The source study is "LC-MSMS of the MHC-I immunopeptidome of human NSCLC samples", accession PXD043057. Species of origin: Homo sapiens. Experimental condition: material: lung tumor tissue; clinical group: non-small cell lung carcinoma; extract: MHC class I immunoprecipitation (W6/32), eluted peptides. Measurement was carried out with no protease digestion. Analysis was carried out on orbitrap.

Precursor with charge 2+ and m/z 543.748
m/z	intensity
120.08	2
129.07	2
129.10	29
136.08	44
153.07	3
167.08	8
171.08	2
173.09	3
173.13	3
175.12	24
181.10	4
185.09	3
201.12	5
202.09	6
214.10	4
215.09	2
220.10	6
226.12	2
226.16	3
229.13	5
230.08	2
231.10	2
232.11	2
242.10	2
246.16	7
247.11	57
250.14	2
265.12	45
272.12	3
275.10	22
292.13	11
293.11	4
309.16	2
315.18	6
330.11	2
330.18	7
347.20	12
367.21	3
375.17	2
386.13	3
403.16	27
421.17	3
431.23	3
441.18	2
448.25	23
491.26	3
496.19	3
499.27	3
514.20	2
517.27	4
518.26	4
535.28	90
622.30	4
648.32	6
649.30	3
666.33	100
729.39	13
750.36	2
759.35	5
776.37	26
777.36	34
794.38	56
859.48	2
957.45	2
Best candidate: EYQMSTTAR
How sure: 0.99
Competing matches: none in contention
Mods: none
Chemical formula: C44H71N13O17S
Calculated monoisotopic mass: 1085.4812 Da
Explained intensity: 73%
Cleavages seen: 8 of 8
Protein match: Junction plakoglobin (JUP, P14923)
Organism: Homo sapiens
Observed mass: 1085.481 Da
Order not fixed by the main ion series: none
What each peak is: y(1) 175.12 | y(2) 246.16 | y(3) 347.20 | y(4) 448.25 | y(5) 535.28 | y(6) 666.33 | y(7) 794.38 | y(8) 957.45 | b(2) 293.11 | b(3) 421.17 | y(2)-NH3 229.13 | y(3)-NH3 330.18 | y(4)-NH3 431.23 | y(5)-H2O 517.27 | y(5)-NH3 518.26 | y(6)-H2O 648.32 | y(6)-NH3 649.30 | y(7)-H2O 776.37 | y(7)-NH3 777.36 | b(2)-H2O 275.10 | b(3)-H2O 403.16 | a(2) 265.12 | internal TA 173.09 | internal YQ 292.13 | immonium Y 136.08